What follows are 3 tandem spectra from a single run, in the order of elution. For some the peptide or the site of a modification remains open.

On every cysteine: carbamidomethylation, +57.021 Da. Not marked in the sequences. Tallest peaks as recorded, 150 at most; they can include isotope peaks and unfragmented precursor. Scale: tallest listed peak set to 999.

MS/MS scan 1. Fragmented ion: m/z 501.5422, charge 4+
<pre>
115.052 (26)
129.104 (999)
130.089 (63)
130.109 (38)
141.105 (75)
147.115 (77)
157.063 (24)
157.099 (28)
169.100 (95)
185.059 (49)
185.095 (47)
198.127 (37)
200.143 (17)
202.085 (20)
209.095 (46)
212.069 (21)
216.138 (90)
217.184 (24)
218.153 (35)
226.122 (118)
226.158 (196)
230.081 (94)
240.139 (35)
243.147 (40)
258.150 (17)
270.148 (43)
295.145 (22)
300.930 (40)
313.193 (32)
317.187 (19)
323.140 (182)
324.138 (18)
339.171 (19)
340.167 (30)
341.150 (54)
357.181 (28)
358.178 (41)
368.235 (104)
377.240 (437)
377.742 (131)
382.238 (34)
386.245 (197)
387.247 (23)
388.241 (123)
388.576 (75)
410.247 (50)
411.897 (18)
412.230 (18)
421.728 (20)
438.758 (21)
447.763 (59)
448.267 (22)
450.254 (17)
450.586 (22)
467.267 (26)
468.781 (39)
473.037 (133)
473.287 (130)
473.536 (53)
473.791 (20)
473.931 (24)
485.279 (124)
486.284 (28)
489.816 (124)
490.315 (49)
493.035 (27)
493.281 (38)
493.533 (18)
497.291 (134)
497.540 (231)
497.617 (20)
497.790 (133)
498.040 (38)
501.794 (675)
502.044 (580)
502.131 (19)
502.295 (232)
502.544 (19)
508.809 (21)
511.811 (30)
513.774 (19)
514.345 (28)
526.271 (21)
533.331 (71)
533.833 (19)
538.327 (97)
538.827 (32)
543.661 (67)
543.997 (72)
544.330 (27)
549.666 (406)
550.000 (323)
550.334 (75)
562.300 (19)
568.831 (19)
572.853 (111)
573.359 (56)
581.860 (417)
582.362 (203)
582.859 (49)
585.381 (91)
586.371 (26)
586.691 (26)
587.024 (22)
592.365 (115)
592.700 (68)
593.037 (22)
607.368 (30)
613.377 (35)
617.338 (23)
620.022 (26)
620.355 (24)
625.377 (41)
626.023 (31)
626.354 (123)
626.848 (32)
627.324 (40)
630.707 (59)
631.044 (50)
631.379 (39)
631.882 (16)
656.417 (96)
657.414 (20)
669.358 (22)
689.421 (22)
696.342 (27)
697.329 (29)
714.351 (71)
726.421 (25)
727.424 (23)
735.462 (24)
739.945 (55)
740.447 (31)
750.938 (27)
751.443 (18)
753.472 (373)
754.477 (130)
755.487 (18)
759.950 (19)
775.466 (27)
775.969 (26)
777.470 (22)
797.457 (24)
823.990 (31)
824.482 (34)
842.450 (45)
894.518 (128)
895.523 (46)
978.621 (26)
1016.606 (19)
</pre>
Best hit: NNKPATSKPSPKPAAKPAAK - 90%
Fragment matches:
129.104	y1-H2O
130.089	y1-NH3
130.109	y1-H2O isotope
141.105	internal PA-CO
147.115	y1
157.099	internal PS-CO
169.100	internal PA
185.095	internal PS
198.127	internal SK-H2O
200.143	y2-H2O
212.069	b2-NH3
216.138	internal SK
218.153	y2
226.158	internal KP
240.139	internal PAA
243.147	internal NK
270.148	internal PAT
313.193	internal SKP
317.187	internal TSK
340.167	b3-NH3
357.181	internal PATS
368.235	y4-H2O
377.240	y8++
377.742	y8++ isotope
386.245	y4
387.247	y4 isotope
388.241	y12+++
388.576	y12+++ isotope
410.247	internal KPSP
412.230	b8-H2O++
473.037	y19++++
473.287	y19++++ isotope
473.536	y19++++ 2nd isotope
473.791	y19++++ 3rd isotope
485.279	internal PATSK
486.284	internal PATSK isotope
489.816	y10++
490.315	y10++ isotope
497.291	prec-NH3++++
497.540	prec-NH3++++ isotope
497.790	prec-NH3++++ 2nd isotope
498.040	prec-NH3++++ 3rd isotope
514.345	y5
533.331	y11++
533.833	y11++ isotope
549.666	y17+++
550.000	y17+++ isotope
550.334	y17+++ 2nd isotope
572.853	y12-H2O++
573.359	y12-H2O++ isotope
581.860	y12++
582.362	y12++ isotope
582.859	y12++ 2nd isotope
585.381	y6
592.365	y18+++
592.700	y18+++ isotope
593.037	y18+++ 2nd isotope
617.338	b12-NH3++
656.417	y7
657.414	y7 isotope
689.421	y14++
696.342	b7-NH3
739.945	y15++
740.447	y15++ isotope
753.472	y8
754.477	y8 isotope
775.466	y16++
775.969	y16++ isotope
823.990	y17++
978.621	y10

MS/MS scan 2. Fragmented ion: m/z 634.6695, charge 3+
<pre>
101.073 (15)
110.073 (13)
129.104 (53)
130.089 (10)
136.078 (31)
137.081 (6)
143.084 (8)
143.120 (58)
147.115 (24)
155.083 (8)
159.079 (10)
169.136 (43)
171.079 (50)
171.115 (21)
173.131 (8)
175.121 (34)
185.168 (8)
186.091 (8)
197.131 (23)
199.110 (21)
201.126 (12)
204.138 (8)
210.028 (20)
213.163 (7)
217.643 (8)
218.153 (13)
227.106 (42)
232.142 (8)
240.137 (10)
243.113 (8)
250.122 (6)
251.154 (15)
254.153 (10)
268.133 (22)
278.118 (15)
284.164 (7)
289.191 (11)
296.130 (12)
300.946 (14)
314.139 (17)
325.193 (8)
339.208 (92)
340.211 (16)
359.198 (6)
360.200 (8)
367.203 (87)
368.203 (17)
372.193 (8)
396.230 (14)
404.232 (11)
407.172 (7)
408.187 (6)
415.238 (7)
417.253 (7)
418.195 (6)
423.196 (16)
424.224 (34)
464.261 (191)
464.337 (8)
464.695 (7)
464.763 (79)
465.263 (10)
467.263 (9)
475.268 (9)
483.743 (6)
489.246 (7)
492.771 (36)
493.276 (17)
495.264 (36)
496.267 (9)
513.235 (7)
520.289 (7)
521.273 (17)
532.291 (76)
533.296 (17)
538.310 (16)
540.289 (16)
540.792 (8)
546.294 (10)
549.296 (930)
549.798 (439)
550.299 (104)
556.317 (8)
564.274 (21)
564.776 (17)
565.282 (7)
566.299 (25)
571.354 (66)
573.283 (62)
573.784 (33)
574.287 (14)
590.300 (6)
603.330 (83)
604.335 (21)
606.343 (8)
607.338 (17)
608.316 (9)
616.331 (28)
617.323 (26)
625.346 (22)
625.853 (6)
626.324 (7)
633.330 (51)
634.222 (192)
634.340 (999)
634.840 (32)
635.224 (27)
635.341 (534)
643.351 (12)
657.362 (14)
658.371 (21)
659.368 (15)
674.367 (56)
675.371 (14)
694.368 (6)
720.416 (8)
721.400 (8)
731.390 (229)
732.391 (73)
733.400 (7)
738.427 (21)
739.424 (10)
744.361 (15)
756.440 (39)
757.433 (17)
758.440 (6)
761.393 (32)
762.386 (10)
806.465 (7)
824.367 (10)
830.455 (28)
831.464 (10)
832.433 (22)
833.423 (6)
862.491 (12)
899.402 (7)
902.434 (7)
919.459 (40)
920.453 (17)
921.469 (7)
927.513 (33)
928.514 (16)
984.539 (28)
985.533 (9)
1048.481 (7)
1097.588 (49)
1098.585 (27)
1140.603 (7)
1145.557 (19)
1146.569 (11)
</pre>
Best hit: EKGQISLPESAQSEQAAK as its M+1 isotope - 90%
Fragment matches:
101.073	Q immonium
129.104	y1-H2O
130.089	y1-NH3
147.115	y1
201.126	y2-NH3
218.153	y2
240.137	b2-H2O
289.191	y3
372.193	y7-H2O++
417.253	y4
538.310	b5-H2O
546.294	y5
556.317	b5
564.274	y11-H2O++
564.776	y11-H2O++ isotope
565.282	y11-H2O++ 2nd isotope
573.283	y11++
573.784	y11++ isotope
574.287	y11++ 2nd isotope
625.346	b6-H2O
626.324	b6-NH3
643.351	b6
738.427	b7-H2O
739.424	b7-H2O isotope
744.361	y7-NH3
756.440	b7
761.393	y7
832.433	y8
833.423	b16-H2O++
902.434	y9-NH3
919.459	y9
1140.603	b11
1145.557	y11
1146.569	y11 isotope

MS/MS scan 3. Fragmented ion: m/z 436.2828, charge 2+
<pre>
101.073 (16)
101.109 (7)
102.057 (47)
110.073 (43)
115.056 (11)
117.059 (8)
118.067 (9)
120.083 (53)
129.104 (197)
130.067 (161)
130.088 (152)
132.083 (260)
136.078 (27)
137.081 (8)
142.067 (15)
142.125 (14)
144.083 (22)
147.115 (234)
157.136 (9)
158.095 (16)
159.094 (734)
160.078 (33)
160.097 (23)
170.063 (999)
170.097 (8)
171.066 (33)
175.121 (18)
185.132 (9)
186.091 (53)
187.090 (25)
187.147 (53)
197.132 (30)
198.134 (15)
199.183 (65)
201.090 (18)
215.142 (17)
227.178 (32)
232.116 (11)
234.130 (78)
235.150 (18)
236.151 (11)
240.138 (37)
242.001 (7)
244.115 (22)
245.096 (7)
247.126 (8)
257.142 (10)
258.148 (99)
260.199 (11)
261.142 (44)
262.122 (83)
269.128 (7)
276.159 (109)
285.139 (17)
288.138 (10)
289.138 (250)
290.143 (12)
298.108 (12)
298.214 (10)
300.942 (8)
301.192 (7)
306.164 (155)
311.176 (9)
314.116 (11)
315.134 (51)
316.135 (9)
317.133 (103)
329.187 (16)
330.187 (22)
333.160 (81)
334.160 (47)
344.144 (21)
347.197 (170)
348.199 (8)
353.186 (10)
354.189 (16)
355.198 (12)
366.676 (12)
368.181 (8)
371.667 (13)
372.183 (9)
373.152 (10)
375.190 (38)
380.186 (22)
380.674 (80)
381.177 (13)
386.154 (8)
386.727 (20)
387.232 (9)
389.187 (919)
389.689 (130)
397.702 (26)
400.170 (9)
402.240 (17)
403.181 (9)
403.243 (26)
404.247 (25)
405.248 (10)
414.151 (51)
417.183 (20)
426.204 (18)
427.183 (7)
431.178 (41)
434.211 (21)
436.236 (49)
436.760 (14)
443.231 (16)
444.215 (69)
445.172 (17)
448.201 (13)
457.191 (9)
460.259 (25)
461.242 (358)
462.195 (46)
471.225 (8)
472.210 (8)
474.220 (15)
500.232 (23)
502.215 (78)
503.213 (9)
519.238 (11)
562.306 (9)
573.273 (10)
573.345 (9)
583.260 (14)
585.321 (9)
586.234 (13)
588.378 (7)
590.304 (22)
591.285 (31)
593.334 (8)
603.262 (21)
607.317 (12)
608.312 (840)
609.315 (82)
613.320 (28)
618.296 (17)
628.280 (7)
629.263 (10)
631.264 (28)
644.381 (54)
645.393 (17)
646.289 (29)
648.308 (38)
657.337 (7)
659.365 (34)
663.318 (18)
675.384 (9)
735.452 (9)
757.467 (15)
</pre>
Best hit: ILAIANQK as its M+1 isotope - 55%
Fragment matches:
101.073	Q immonium
101.109	K immonium
129.104	y1-H2O
130.088	y1-NH3
147.115	y1
199.183	a2
227.178	b2
258.148	y2-NH3
298.214	b3
443.231	y4-NH3
460.259	y4
573.345	y5
644.381	y6
757.467	y7

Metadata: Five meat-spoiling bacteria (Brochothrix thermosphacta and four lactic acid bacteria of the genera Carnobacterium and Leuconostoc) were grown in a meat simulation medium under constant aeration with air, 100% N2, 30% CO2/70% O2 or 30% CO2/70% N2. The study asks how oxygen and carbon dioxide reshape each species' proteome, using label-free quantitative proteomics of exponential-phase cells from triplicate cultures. The sample: material: bacterial cells; medium: meat simulation medium; time: exponential growth phase. The peptides result from digestion with trypsin. Acquired on Q Exactive HF-X with HCD.